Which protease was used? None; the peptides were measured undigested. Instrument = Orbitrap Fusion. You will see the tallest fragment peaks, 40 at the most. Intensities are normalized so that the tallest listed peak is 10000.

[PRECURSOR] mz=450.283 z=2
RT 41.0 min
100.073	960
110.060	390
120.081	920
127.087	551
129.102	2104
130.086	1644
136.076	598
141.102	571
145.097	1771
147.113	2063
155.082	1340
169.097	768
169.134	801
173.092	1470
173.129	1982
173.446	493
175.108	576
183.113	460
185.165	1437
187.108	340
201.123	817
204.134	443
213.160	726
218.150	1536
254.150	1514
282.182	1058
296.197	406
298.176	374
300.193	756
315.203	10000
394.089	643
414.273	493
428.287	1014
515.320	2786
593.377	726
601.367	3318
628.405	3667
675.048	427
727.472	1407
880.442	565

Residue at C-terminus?
K, lysine.

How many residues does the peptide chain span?
9 amino acid residues.

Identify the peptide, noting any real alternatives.
ATVISLPAK (prob. 0.99)

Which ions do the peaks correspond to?
147.113 → y1
218.150 → y2
315.203 → y3
428.287 → y4
515.320 → y5
628.405 → y6
727.472 → y7
173.092 → b2
129.102 → y1-H2O
130.086 → y1-NH3
201.123 → y2-NH3
298.176 → y3-NH3
155.082 → b2-H2O
254.150 → b3-H2O
145.097 → a2
141.102 → internal PA-CO
169.097 → internal PA
185.165 → internal VI-CO
213.160 → internal VI
282.182 → internal LPA
300.193 → internal VIS

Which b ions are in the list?
b2.

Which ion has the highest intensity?
m/z 315.203 is labelled y3, which refers to the last 3 residues (PAK), charge 1+.

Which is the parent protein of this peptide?
Zinc finger protein 64 (ZFP64, Q9NTW7), residues 121 to 129.